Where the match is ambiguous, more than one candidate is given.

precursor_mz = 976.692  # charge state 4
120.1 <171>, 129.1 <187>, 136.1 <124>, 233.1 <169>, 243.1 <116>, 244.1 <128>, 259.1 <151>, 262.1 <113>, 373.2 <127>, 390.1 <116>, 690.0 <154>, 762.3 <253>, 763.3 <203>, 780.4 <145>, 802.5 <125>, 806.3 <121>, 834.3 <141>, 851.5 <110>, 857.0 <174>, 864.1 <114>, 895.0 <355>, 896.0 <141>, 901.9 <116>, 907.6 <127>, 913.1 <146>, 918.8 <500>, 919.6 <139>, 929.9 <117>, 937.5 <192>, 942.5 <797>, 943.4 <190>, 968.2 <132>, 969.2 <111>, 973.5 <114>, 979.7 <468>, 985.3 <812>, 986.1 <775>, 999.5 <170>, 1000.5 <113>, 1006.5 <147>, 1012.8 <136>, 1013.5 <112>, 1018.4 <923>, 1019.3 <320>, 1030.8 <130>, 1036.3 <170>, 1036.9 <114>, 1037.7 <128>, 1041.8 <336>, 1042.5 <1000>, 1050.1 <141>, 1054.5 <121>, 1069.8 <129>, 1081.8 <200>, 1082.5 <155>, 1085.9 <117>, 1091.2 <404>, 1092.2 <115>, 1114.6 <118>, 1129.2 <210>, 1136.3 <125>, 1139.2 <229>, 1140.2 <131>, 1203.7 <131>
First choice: EMEENFAVEAANYQ(+0.98)DTIGRLQDEIQNMKEEMAR (weak); EMEENFAVEAAN(+0.98)YQDTIGRLQDEIQNMKEEMAR (very weak); EMEENFAVEAANYQDTIGRLQ(+0.98)DEIQNMKEEMAR (very weak)
Species: Homo sapiens
Peak labels for the first candidate:
690.0	y11^2
1081.8	y18^2
1139.2	y19^2
1203.7	y20^2
895.0	y22^3
918.8	y23^3
942.5	y24^3
1018.4	y26^3
1042.5	y27^3
1091.2	y28^3
390.1	b3
780.4	b6
243.1	b2-H2O
762.3	b6-H2O
834.3	b7-NH3
233.1	a2
120.1	immonium F
136.1	immonium Y

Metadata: This one is from Homo sapiens. The study tests whether a commercial polyclonal anti-NCAPH2 antibody (B276) used to probe the condensin II interactome also pulls down SWI/SNF chromatin remodelling complex components. Immunoprecipitations from human HEK-293T nuclear lysates (crosslinked or not) with B276 were analysed by LC-MS/MS and scored against controls for enrichment. Immunoprecipitated proteins digested on beads; peptides on PepMap C18 trap and 50 cm PepMap C18 column, 4-32% ACN 90 min gradient; Orbitrap Fusion or Fusion Lumos, HCD fragmentation, ion-trap MS2, data-dependent acquisition. Recorded for this sample: extract: on-bead tryptic digest of immunoprecipitate; method: Orbitrap Fusion. Peptides were produced with trypsin as the protease. Fragmentation was done with HCD. Fragment masses are of low resolution, good to about 0.5 m/z.